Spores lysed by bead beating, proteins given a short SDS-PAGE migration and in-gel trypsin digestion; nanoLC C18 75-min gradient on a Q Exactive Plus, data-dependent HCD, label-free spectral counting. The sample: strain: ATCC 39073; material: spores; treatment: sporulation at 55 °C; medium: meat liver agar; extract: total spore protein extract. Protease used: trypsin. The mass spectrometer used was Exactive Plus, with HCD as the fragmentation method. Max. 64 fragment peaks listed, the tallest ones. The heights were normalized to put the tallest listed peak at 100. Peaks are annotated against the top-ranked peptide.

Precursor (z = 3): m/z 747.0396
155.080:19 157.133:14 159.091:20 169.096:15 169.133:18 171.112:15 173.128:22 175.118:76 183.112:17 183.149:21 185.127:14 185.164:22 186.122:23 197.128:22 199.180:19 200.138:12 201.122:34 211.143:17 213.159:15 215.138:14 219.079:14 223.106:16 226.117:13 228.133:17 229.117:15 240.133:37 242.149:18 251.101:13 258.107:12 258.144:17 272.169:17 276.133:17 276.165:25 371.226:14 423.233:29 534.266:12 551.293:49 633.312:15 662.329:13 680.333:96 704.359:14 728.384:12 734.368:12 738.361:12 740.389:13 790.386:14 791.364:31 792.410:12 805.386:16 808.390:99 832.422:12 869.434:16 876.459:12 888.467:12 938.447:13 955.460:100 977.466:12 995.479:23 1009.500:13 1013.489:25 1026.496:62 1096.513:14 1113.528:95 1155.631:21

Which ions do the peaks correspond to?
175.118: y1, 276.165: y2, 423.233: y3, 551.293: y4, 680.333: y5, 808.390: y6, 955.460: y7, 1026.496: y8, 1113.528: y9, 258.144: b2, 371.226: b3, 869.434: b7, 1013.489: b9, 534.266: y4-NH3, 662.329: y5-H2O, 790.386: y6-H2O, 791.364: y6-NH3, 240.133: b2-H2O, 704.359: b6-H2O, 995.479: b9-H2O, 173.128: internal-SI-CO, 183.112: internal-SI-H2O, 197.128: internal-IT-H2O, 201.122: internal-SI, 215.138: internal-IT, 223.106: internal-SY-CO, 251.101: internal-SY, 258.107: internal-QE, 276.133: internal-FQ

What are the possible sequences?
EKITSYFGSISAFQEQFTR, confident, 99%

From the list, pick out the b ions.
b2, b3, b7 and b9.

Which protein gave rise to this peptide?
Superoxide dismutase (Moth_1916, Q2RH73), residues 111 to 129; it is shared, with other genes numbering 1.